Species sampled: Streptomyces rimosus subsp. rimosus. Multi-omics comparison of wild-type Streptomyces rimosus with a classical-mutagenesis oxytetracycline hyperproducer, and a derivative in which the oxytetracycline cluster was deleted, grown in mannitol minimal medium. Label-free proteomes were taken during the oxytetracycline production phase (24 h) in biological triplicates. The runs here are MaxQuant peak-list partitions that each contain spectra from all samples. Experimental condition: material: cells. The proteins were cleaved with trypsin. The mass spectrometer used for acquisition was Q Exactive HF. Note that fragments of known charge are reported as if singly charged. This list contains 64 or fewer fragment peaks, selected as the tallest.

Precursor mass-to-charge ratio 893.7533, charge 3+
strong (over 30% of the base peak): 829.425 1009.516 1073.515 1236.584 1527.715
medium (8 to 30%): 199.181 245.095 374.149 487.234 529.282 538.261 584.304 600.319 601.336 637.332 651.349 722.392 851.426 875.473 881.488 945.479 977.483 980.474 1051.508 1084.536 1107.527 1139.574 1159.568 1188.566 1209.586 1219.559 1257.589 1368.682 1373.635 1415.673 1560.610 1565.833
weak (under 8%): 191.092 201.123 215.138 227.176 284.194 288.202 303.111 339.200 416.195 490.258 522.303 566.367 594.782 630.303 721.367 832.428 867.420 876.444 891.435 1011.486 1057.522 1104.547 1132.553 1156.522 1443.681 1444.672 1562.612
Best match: WRDPGTLSQDTWPNGTTEDSLFR, probability 0.90
Calculated monoisotopic mass: 2678.2361 Da
Intensity explained: 20%
Bonds covered: 6 of 22
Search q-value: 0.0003
Taxon: Streptomyces rimosus
Observed mass: 2678.238 Da
Order taken from the database: W1-D10, P13-T16, T17-E18, S20-R23
Peak identities:
  522.303 y4
  637.332 y5
  867.420 y7
  1156.522 b10
  1219.559 y11-17
  1236.584 y11
  1257.589 b11
  1415.673 a12
  1443.681 b12
  1444.672 b12 13C